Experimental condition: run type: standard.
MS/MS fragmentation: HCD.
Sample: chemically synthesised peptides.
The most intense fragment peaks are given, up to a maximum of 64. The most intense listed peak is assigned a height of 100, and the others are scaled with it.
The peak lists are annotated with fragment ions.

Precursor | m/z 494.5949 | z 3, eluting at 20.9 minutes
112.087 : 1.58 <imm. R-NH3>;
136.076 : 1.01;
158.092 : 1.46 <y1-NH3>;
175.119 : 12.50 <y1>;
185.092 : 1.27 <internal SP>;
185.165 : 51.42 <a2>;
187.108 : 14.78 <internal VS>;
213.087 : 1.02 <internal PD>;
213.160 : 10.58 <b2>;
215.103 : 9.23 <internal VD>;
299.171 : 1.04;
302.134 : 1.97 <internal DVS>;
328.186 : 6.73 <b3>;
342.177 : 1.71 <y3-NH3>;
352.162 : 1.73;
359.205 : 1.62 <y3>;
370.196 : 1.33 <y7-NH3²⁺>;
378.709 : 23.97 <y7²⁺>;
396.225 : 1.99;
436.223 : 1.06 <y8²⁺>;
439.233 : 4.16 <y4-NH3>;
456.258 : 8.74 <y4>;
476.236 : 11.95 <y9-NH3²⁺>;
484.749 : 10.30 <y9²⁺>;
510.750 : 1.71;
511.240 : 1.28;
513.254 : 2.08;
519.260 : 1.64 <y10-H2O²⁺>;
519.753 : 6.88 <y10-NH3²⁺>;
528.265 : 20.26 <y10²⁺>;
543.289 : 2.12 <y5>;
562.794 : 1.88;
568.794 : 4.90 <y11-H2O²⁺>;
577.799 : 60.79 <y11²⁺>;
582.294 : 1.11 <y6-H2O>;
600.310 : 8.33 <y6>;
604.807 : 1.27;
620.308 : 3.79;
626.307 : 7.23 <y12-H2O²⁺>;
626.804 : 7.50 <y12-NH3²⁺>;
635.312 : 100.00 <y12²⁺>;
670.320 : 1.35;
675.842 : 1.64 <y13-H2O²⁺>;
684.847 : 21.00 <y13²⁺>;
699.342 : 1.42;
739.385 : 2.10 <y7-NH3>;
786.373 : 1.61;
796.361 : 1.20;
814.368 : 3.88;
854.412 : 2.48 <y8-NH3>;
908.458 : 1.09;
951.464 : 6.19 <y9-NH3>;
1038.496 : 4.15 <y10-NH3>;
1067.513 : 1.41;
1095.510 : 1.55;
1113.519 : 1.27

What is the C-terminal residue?
Arginine, written R.

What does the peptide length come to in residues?
Peptide length = 14 residues.

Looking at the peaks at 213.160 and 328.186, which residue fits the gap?
The peaks are 115.026 apart, matching aspartate (D) with residue mass 115.027.

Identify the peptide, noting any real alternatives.
LVDVSPDRGSPPSR, probability 0.99